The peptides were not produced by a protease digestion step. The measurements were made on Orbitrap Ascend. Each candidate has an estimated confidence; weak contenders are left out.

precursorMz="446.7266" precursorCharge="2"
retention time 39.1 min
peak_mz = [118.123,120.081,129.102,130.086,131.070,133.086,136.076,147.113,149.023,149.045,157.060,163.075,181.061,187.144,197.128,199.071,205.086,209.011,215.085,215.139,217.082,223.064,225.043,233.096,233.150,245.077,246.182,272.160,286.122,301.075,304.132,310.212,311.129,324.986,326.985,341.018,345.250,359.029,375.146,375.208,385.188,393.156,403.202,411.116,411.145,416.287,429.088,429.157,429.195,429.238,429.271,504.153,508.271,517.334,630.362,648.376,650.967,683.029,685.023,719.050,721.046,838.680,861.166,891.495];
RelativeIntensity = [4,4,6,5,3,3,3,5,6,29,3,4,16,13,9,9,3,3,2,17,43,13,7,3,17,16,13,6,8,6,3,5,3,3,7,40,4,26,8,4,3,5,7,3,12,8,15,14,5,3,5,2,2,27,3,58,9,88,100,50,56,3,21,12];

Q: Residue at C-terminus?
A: Lysine [K].

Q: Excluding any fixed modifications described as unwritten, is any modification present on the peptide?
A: No reportable modification.

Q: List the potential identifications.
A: DEMTAVVK (prob. 99%)

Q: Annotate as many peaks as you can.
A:
- y1, 147.113
- y2, 246.182
- y3, 345.250
- y4, 416.287
- y5, 517.334
- y6, 648.376
- b2, 245.077
- y1-H2O, 129.102
- y1-NH3, 130.086
- y6-H2O, 630.362
- a2, 217.082
- internal-TAV, 272.160
- internal-MTA-H2O, 286.122
- internal-MTA, 304.132
- internal-MTAV, 403.202

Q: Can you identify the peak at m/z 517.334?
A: The annotation at m/z 517.334 is y5, which stands for the last 5 residues (TAVVK), charge 1+.

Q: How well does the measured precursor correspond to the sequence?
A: The calculated m/z comes out at 446.7259, for an error of +1.7 ppm.

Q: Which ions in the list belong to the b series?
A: b2.